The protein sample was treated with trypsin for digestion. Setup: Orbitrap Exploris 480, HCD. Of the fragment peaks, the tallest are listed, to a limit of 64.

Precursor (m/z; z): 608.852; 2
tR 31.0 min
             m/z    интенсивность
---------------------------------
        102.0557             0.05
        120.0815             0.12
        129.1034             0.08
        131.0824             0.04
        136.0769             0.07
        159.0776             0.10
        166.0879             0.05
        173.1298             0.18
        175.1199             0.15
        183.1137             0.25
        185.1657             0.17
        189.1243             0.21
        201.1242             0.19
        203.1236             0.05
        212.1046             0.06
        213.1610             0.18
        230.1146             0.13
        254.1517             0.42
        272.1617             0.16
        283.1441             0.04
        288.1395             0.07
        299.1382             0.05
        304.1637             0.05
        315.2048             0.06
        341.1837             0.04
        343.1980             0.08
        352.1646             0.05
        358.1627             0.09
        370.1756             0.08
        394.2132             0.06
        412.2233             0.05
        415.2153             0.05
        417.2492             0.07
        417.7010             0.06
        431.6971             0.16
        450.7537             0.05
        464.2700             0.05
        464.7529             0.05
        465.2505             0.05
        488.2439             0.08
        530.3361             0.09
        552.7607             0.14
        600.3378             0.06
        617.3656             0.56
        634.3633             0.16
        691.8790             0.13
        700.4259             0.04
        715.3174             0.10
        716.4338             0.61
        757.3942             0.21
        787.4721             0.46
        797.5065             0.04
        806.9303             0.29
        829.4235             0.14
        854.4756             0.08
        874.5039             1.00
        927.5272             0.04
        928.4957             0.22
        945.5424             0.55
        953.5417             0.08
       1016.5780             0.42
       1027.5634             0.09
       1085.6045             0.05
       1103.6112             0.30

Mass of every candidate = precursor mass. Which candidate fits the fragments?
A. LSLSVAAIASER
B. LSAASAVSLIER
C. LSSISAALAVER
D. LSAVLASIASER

LSAASAVSLIER, labeled B. The b and y ion matches total 5 for A, 15 for B, 5 for C and 7 for D.

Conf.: very strong
Fragment annotation:
175.1199 y1 +R
304.1637 y2 +E
417.2492 y3 +I
530.3361 y4 +L
617.3656 y5 +S
716.4338 y6 +V
787.4721 y7 +A
874.5039 y8 +S
945.5424 y9 +A
1016.5780 y10 +A
1103.6112 y11 +S
201.1242 b2 +LS
272.1617 b3 +A
343.1980 b4 +A
600.3378 b7 +SAV
927.5272 y9-H2O
464.2700 y9-H2O²⁺
1085.6045 y11-H2O
183.1137 b2-H2O
254.1517 b3-H2O
412.2233 b5-H2O
173.1298 a2
315.2048 a4
131.0824 internal SA-CO
159.0776 internal SA
212.1046 internal SAA-H2O
230.1146 internal SAA
102.0557 imm. E